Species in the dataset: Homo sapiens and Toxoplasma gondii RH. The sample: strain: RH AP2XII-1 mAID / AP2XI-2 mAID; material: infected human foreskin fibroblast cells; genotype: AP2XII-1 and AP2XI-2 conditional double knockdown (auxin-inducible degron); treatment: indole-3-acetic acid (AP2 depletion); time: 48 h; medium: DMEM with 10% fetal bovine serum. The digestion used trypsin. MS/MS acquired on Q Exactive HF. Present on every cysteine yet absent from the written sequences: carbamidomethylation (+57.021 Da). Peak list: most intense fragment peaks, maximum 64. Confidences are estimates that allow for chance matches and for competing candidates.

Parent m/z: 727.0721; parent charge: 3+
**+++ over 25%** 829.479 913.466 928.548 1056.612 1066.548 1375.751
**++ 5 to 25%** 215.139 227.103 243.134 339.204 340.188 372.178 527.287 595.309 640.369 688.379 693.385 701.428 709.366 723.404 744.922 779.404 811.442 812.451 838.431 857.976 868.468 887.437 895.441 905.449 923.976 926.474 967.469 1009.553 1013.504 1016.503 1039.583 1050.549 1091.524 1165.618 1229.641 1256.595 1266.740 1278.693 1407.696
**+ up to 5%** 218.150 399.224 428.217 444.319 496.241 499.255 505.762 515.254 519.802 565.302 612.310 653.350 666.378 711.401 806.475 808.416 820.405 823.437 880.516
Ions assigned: 928.548 is y8, 829.479 is y7, 913.466 is b9, 1056.612 is y9, 1039.583 is y9-17, 812.451 is y7-17, 701.428 is y6, 1266.740 is y11, 640.369 is b6, 527.287 is b5, 339.204 is internal-PLQ, 428.217 is internal-LDAQ, 444.319 is y4, 519.802 is y9-18^2+, 399.224 is b4, 218.150 is y2, 499.255 is internal-QEQL
Putative peptide: VLDAQLSADPLQVQEQLLAK (prob. 99%)
Modified residues: none
Precursor mass error: +2.2 ppm
Intensity explained: 33%
Cleavages seen: 10 of 19
Organism: Toxoplasma gondii
Precursor neutral mass: 2178.194 Da
Order not fixed by the main ion series: V1-A4, S7-D9, P10-L11, E15-Q16, A19-K20